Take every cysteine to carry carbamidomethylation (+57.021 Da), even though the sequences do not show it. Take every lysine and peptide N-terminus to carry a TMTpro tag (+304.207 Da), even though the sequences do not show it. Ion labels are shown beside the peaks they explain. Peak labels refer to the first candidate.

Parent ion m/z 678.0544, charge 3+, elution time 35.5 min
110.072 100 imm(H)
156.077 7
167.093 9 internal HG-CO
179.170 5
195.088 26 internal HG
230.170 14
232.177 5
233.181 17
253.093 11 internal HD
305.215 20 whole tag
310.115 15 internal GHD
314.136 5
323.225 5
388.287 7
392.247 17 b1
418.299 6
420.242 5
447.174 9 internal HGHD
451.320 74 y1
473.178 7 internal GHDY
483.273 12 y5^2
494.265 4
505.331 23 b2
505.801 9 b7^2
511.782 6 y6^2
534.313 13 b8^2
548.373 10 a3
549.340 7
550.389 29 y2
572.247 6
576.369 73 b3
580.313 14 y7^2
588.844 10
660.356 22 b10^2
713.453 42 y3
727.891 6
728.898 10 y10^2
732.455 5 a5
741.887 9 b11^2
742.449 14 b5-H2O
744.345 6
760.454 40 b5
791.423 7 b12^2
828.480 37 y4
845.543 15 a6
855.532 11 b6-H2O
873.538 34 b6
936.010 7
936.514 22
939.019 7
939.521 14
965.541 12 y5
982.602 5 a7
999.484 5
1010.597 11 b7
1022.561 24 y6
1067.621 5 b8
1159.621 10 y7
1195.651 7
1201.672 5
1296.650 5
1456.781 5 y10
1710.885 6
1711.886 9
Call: SLAPSIHGHDYVK (99%)
Modified residues: only the fixed ones; Elemental formula: C80[13C]14H148N20[15N]4O25; Calculated monoisotopic mass: 2031.1399 Da; Mass error: +0.7 ppm; Bond coverage: 11 of 12; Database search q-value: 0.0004; From protein: DNA replication licensing factor MCM3 (MCM3, P25205); Location: 302-314; Taxon: Homo sapiens; Neutral mass: 2031.141 Da; Stretches of unproven order: P4-S5

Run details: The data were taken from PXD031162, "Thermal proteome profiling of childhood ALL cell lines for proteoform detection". Origin (species): Homo sapiens. Experimental condition: material: cells; health: childhood B cell precursor acute lymphoblastic leukemia; extract: soluble protein after heat treatment; fraction: 55. Cleaved with trypsin. Spectra were acquired by HCD fragmentation; the instrument was Q Exactive HF.